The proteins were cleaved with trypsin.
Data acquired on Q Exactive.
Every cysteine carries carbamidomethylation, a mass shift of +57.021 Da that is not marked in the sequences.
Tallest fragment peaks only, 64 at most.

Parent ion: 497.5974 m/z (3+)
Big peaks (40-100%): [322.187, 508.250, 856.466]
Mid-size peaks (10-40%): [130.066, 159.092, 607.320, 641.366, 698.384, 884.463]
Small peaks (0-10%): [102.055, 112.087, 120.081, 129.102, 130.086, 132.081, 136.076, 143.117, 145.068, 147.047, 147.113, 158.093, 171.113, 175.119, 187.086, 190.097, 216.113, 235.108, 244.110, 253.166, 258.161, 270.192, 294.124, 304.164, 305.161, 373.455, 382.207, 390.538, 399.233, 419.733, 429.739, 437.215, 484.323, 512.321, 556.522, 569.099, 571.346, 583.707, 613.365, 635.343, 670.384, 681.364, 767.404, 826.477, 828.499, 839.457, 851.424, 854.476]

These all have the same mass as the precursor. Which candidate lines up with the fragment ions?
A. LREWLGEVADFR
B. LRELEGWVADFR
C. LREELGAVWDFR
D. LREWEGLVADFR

B, sequence LRELEGWVADFR. For the b and y ions, the match counts are 9 for A, 12 for B, 7 for C and 9 for D.

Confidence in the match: 99%
Identified fragments: y1 at 175.119, y2 at 322.187, y3 at 437.215, y4 at 508.250, y5 at 607.320, y5^2 at 304.164, b2 at 270.192, b3 at 399.233, b4 at 512.321, b5 at 641.366, b6 at 698.384, b7 at 884.463, y1-17 at 158.093, y2-17 at 305.161, b2-17 at 253.166, b3-17 at 382.207, b6-17 at 681.364, a4 at 484.323, a5 at 613.365, a6 at 670.384, a7 at 856.466, internal VA-28 at 143.117, internal VA at 171.113, internal GW-28 at 216.113, internal GW at 244.110, E immonium at 102.055, R-17 immonium at 112.087, F immonium at 120.081, W immonium at 159.092